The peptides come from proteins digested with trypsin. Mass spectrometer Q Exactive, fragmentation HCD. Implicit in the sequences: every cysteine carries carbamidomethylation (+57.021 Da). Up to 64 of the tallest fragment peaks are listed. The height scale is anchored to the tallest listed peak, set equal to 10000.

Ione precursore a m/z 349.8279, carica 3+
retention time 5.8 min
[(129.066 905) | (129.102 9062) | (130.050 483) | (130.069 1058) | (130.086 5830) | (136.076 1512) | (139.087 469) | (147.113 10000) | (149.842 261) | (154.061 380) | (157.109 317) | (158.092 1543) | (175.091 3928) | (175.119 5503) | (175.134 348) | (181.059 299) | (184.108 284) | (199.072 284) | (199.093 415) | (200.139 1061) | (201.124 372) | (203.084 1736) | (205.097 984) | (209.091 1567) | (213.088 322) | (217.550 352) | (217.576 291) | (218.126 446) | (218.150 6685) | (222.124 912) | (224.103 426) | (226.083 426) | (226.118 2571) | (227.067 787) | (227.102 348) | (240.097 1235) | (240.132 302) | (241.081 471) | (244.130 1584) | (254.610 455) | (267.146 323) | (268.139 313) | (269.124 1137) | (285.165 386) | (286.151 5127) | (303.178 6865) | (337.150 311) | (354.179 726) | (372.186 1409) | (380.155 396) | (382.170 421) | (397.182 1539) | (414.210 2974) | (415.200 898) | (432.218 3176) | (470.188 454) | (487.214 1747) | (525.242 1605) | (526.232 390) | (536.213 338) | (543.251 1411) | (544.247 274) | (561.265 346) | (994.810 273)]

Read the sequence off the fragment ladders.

The 3+ precursor ion, m/z 349.8279, has neutral mass 1046.462 Da.

Reading the y ions from the C-terminus, with water plus a proton (19.018) as the start:
y1 175.119: +156.101 = R
y2 303.178: +128.059 = Q
y3 432.218: +129.040 = E
y4 561.265: +129.047 = E
Intact peptide (MH+) less the final y ion: 486.20 = an open gap

b series, read from the N-terminus, beginning at a proton (1.007):
b2 244.130: +243.123 = a gap that could be D + K, or R + S
b3 372.186: +128.056 = Q
b4 487.214: +115.028 = D

Partial sequence: (243.123 Da)QDEEQR.

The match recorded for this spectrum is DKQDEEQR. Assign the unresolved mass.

The gap of 243.123 is DK, calculated 243.122.
Whole peptide: calculated 1046.463 Da, measured 1046.462.

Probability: 0.99
Identified fragments:
  157.11 y1-H2O
  158.09 y1-NH3
  175.12 y1
  226.12 b2-H2O
  227.10 b2-NH3
  244.13 b2
  285.17 y2-H2O
  286.15 y2-NH3
  303.18 y2
  354.18 b3-H2O
  372.19 b3
  414.21 y3-H2O
  415.20 y3-NH3
  432.22 y3
  470.19 b4-NH3
  487.21 b4
  543.25 y4-H2O
  544.25 y4-NH3
  561.27 y4